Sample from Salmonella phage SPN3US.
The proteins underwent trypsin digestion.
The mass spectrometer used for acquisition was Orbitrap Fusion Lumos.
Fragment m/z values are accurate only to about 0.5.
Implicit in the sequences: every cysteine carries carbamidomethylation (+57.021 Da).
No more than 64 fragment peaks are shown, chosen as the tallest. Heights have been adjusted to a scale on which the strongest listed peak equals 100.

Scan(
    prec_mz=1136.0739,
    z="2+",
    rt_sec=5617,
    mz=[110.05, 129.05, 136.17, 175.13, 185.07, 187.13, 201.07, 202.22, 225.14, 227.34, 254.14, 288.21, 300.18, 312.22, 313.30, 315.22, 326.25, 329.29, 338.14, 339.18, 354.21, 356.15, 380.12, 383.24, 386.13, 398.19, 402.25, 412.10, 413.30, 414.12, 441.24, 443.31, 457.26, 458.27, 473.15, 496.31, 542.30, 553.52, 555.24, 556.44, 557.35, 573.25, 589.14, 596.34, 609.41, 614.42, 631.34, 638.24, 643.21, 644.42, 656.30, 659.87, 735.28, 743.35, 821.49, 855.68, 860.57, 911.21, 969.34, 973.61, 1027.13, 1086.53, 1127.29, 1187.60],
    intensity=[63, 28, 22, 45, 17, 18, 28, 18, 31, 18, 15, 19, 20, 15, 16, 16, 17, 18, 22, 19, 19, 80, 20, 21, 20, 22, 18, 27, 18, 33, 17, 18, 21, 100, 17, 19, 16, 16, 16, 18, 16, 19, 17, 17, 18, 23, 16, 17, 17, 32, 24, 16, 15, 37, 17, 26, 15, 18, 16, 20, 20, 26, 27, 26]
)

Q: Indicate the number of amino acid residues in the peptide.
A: It has 21 residues.

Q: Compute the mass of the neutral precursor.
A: (m/z − 1.00728) × 2 = 2270.133 Da.

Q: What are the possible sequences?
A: FAHSNGQLNDTLTEVADGLLR (prob. 99%)

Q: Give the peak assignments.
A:
- 110.05: imm. H
- 175.13: y1
- 201.07: b2-H2O
- 288.21: y2
- 338.14: b3-H2O
- 356.15: b3
- 383.24: y3-H2O
- 441.24: y4-NH3
- 443.31: b4
- 458.27: y4
- 555.24: y5-H2O
- 573.25: y5
- 596.34: b6-H2O
- 614.42: b6
- 644.42: y6
- 743.35: y7
- 969.34: b9
- 973.61: y9
- 1027.13: y19++
- 1086.53: y10
- 1127.29: parent-H2O++
- 1187.60: y11

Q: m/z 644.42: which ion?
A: Assignment for m/z 644.42: y6, i.e. the last 6 residues (ADGLLR), charge 1+.

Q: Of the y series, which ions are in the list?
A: y1, y2, y4, y5, y6, y7, y9, y10, y11 and y19.

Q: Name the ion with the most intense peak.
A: The peak at m/z 458.27 is assigned to y4, which represents the last 4 residues (GLLR), charge 1+.